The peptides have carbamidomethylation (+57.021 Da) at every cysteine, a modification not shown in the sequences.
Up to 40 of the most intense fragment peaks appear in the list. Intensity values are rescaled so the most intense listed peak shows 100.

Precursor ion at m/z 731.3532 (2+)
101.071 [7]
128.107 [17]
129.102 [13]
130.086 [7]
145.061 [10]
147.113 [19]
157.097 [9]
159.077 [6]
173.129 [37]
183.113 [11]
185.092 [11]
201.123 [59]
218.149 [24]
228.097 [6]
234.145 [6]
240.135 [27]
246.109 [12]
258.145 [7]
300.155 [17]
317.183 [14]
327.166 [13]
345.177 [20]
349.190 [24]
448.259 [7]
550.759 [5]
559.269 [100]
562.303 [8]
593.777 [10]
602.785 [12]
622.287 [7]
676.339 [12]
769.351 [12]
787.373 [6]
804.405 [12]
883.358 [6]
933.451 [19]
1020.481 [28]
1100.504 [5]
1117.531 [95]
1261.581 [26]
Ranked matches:
1) VTGSPSEQNNVMAK [0.99]
Elemental formula: C59H100N18O23S; Intensity explained: 92%; Backbone bonds with an ion: 12 of 13; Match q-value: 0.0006; Neutral mass: 1460.692 Da; Residues whose order the peaks leave open: V1-T2
Peaks accounted for: 147.113: y1, 218.149: y2, 349.190: y3, 448.259: y4, 562.303: y5, 676.339: y6, 804.405: y7, 933.451: y8, 1020.481: y9, 1117.531: y10, 559.269: y10 2+, 602.785: y11 2+, 1261.581: y12, 201.123: b2, 258.145: b3, 345.177: b4, 129.102: y1-H2O, 130.086: y1-NH3, 787.373: y7-NH3, 1100.504: y10-NH3, 550.759: y10-NH3 2+, 593.777: y11-H2O 2+, 622.287: y12-H2O 2+, 183.113: b2-H2O, 240.135: b3-H2O, 327.166: b4-H2O, 173.129: a2, 317.183: a4, 145.061: internal GS, 157.097: internal SP-CO, 159.077: internal TG, 185.092: internal SP, 228.097: internal TGS-H2O, 246.109: internal TGS, 101.071: imm. Q

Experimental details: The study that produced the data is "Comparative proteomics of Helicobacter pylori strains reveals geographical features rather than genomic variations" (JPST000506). Recorded for this sample: organism: Helicobacter pylori. Protein cleavage by trypsin.